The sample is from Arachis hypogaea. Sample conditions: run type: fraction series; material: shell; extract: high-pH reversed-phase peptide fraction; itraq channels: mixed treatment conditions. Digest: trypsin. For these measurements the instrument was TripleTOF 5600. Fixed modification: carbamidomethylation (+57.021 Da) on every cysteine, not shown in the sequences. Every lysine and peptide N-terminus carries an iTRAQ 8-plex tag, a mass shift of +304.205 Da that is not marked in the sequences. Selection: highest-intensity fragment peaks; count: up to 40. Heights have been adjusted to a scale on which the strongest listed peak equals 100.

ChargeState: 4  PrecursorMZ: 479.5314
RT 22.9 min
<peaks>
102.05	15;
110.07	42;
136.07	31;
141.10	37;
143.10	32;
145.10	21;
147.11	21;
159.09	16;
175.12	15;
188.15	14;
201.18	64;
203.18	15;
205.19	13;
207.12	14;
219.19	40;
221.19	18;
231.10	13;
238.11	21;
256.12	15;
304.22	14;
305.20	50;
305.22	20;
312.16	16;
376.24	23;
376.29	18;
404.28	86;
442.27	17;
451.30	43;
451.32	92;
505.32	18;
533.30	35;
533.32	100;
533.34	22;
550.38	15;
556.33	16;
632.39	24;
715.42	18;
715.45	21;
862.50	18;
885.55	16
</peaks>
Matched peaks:
y1 +K	451.32
y2 +V	550.38
y5 +SFT	885.55
b1 +V	404.28
b2 +E	533.32
b3 +V	632.39
b5 +TE	862.50
b4-H2O	715.42
a1	376.29
a2	505.32
Match: VEVTEPASFTVK (confidence 0.99)
Modified residues: only the fixed ones | Theoretical neutral mass: 1914.0924 Da | Matched intensity: 36% | Cleavages seen: 7 of 11 | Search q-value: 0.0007 | Organism: Arachis hypogaea | Measured neutral mass: 1914.096 Da | Stretches of unproven order: T4-E5, P6-A7, S8-T10